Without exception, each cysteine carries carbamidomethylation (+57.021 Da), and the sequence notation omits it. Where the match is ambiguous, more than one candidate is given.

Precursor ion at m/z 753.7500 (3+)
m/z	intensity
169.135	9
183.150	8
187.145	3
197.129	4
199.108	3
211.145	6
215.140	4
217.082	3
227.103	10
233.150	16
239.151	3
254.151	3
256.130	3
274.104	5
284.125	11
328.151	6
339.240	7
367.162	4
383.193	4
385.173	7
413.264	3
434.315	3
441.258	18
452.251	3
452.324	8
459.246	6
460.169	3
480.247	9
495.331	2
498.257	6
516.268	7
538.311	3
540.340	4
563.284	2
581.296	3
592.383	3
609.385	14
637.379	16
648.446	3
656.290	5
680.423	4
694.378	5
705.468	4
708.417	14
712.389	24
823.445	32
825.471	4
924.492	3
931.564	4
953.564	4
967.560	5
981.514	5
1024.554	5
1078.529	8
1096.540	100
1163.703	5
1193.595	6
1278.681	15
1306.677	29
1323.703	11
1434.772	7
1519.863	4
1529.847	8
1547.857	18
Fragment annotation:
y2 +TL 233.150
y4 +PE 459.246
y5 +G 516.268
y7 +PV 712.389
y8 +I 825.471
y9 +K 953.564
y11 +PI 1163.703
b4 441.258
b5 +P 538.311
b6 +V 637.379
b7 +A 708.417
b8 +D 823.445
b9 +T 924.492
b10 +G 981.514
b11 +D 1096.540
b12 +P 1193.595
b13 +I 1306.677
b14 +K 1434.772
b15 +I 1547.857
y2-H2O 215.140
y5-H2O 498.257
y7-H2O 694.378
b2-NH3 239.151
b11-H2O 1078.529
b15-H2O 1529.847
a4 413.264
a6 609.385
a7 680.423
a13 1278.681
a15 1519.863
internal-PV-CO 169.135
internal-PI-CO 183.150
internal-PV 197.129
internal-PE-CO 199.108
internal-PI 211.145
internal-DT 217.082
internal-PE 227.103
internal-PVG 254.151
internal-DTG 274.104
internal-GPE 284.125
internal-PET 328.151
internal-PIK 339.240
internal-PVAD 383.193
internal-GPET 385.173
internal-PIKI 452.324
internal-PVGPE 480.247
internal-PVGPET 581.296
internal-PIKIPV 648.446
Candidate sequences:
  VRGQPVADTGDPIKIPVGPETL, firm
Elemental formula: C100H167N27O32 | Calculated monoisotopic mass: 2258.2270 Da | Error: +0.5 ppm | Share of listed intensity explained: 89% | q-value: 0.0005 | Protein match: ATP synthase subunit beta, mitochondrial (atp-2, P46561) | Location: 129-150 | Measured neutral mass: 2258.228 Da | Order not fixed by the main ion series: V1-Q4, P16-V17, P19-E20, T21-L22

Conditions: This one is from Caenorhabditis elegans. Sample details: strain: syp-4::ha(ie29); gfp::cosa-1(meIs8); genotype: HA-tagged SYP-4, GFP-tagged COSA-1; material: meiotic nuclei from germline; time: young adult (48 hours after L1); medium: peptone-enriched nematode growth medium with E. coli OP50; treatment: bait: anti-HA antibody (SYP-4::HA); extract: anti-HA immunoprecipitation, in-gel digestion. Proteins were subjected to digestion with chymotrypsin.